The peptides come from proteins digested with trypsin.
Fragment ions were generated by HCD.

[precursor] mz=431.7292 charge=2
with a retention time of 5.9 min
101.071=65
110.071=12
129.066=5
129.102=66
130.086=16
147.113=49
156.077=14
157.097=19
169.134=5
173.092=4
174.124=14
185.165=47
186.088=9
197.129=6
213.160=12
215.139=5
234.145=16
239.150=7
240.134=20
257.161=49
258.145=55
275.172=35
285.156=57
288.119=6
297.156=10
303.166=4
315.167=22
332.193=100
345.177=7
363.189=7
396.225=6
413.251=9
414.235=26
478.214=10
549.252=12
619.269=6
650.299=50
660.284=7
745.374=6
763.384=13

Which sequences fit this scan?
VLTADESK (firm)

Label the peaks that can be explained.
147.113 y_1, 234.145 y_2, 363.189 y_3, 478.214 y_4, 549.252 y_5, 650.299 y_6, 763.384 y_7, 213.160 b_2, 129.102 y_1-18, 130.086 y_1-17, 345.177 y_3-18, 745.374 y_7-18, 185.165 a_2, 288.119 TAD internal